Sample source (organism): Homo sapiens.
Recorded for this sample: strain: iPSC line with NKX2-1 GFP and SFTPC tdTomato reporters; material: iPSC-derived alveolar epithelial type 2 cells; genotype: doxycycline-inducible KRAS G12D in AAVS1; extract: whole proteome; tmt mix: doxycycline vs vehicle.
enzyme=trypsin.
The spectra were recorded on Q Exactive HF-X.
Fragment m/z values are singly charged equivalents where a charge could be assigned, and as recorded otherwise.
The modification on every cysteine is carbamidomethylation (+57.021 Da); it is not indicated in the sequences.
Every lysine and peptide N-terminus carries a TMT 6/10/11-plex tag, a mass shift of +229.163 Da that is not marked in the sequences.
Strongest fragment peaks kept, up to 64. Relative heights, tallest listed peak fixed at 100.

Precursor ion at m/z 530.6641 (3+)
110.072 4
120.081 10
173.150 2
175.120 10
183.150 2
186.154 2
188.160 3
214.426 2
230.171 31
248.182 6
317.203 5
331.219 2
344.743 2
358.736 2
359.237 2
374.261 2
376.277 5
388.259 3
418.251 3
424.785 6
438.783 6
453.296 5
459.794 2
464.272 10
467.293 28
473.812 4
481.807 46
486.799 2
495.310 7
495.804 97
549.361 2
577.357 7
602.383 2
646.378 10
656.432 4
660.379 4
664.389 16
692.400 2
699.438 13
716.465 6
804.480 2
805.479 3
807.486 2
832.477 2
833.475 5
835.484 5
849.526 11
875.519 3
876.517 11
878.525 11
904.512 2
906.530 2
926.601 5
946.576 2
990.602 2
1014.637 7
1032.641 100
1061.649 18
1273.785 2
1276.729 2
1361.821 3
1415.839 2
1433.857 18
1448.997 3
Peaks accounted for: 175.12 is y1 | 716.47 is y4 | 358.74 is y4^2 | 926.60 is y6 | 1273.79 is y9 | 317.20 is b1 | 464.27 is b2 | 577.36 is b3 | 664.39 is b4 | 602.38 is y3-17 | 699.44 is y4-17 | 646.38 is b4-18 | 549.36 is a3 | 120.08 is imm. F | 230.17 is tag ion
Call: SFISPIPSKR (firm)
Formula: C68[13C]8H126N16[15N]2O18; Monoisotopic mass: 1588.9707 Da; Source protein: Transcription factor 20 (TCF20, Q9UGU0); Protein's organism: Homo sapiens